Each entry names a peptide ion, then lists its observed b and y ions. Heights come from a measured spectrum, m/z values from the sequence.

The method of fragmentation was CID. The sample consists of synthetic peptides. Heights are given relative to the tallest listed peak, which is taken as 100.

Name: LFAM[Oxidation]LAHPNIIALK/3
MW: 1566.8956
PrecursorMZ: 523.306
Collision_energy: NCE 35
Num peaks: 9
261.160 6 b2
384.753 1 y7++
453.282 3 y8++
488.801 2 y9++
545.343 2 y10++
619.342 6 b11++
654.860 100 b12++
727.913 17 y13++
768.498 1 y7

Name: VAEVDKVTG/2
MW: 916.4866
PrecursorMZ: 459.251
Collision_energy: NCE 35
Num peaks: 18
171.113 46 b2
177.087 31 y2
276.155 3 y3
300.155 27 b3
371.211 13 b7++
374.198 16 y7++
399.224 28 b4
404.250 7 y4
409.716 8 y8++
421.735 42 b8++
514.251 10 b5
519.277 45 y5
618.346 54 y6
642.346 8 b6
741.414 64 b7
747.388 100 y7
818.425 14 y8
842.462 3 b8

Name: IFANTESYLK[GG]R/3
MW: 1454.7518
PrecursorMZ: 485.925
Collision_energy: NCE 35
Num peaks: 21
175.119 2 y1
261.160 17 b2
265.674 2 y3++
332.197 2 b3
347.206 6 y4++
390.722 10 y5++
417.257 14 y2
446.240 2 b4
455.243 3 y6++
505.767 4 y7++
530.341 13 y3
547.287 2 b5
562.788 5 y8++
598.307 100 y9++
671.841 40 y10++
676.330 2 b6
693.404 5 y4
763.362 1 b7
780.436 11 y5
909.479 3 y6
926.425 2 b8

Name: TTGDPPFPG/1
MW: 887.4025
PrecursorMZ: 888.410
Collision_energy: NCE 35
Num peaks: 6
417.213 1 y4
514.266 75 y5
629.293 1 y6
686.314 2 y7
716.325 100 b7
813.378 4 b8

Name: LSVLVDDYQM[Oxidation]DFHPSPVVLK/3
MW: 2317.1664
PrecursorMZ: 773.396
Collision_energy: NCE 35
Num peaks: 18
300.192 4 b3
413.276 5 b4
438.769 1 y8++
512.344 7 b5
569.816 2 y10++
627.371 2 b6
643.334 4 y11++
707.363 37 y12++
739.471 4 y7
742.398 2 b7
788.895 5 y13++
846.409 20 y14++
876.530 1 y8
903.922 62 y15++
953.456 100 y16++
1009.998 55 y17++
1059.532 11 y18++
1103.048 5 y19++

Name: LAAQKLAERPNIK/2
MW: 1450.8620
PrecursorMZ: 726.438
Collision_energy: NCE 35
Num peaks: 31
256.166 6 b3
260.197 1 y2
313.205 2 b6++
348.724 1 b7++
374.240 2 y3
384.224 19 b4
470.782 3 y8++
471.293 35 y4
491.296 2 b9++
512.319 23 b5
534.830 12 y9++
539.822 2 b10++
596.844 24 b11++
598.859 17 y10++
625.403 40 b6
627.394 56 y5
634.378 48 y11++
653.385 62 b12++
669.896 20 y12++
696.440 39 b7
756.436 42 y6
825.483 32 b8
827.473 89 y7
940.557 100 y8
981.584 43 b9
1068.652 33 y9
1078.637 1 b10
1192.680 3 b11
1196.711 3 y10
1267.748 4 y11
1305.764 3 b12

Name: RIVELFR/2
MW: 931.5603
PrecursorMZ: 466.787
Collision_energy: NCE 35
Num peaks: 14
175.119 54 y1
270.192 4 b2
306.197 3 b5++
322.187 7 y2
369.261 14 b3
379.732 2 b6++
388.737 2 y6++
435.271 100 y3
498.303 94 b4
564.314 14 y4
611.388 75 b5
663.382 49 y5
758.456 80 b6
776.466 64 y6

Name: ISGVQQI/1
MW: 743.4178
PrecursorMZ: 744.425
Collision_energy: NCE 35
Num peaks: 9
258.145 2 b3
260.160 6 y2
357.213 9 b4
388.219 26 y3
485.272 57 b5
487.287 3 y4
544.309 15 y5
613.330 100 b6
631.341 13 y6

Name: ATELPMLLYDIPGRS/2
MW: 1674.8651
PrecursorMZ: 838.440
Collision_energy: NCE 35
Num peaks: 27
262.151 1 y2
302.135 4 b3
319.172 2 y3
415.219 10 b4
416.225 81 y4
512.271 2 b5
529.309 19 y5
631.334 16 y11++
643.312 7 b6
644.336 21 y6
687.876 13 y12++
752.397 4 y13++
756.396 14 b7
785.919 49 b14++
802.921 7 y14++
807.400 41 y7
869.480 20 b8
920.484 20 y8
1032.543 11 b9
1033.568 14 y9
1147.570 16 b10
1164.608 2 y10
1260.654 61 b11
1261.661 100 y11
1357.707 2 b12
1374.745 3 y12
1414.729 1 b13

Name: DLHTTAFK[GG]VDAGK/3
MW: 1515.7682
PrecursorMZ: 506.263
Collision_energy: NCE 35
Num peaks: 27
147.113 1 y1
183.592 1 b3++
204.134 7 y2
229.118 3 b2
275.171 32 y3
320.158 1 b6++
366.177 42 b3
390.198 41 y4
393.693 7 b7++
439.740 54 y7++
467.225 7 b4
475.259 11 y8++
489.267 100 y5
514.762 18 b8++
525.783 2 y9++
564.296 9 b9++
568.273 5 b5
576.306 14 y10++
621.809 40 b10++
639.310 25 b6
644.836 28 y11++
657.328 10 b11++
685.839 6 b12++
701.378 14 y12++
731.405 16 y6
786.378 35 b7
878.473 4 y7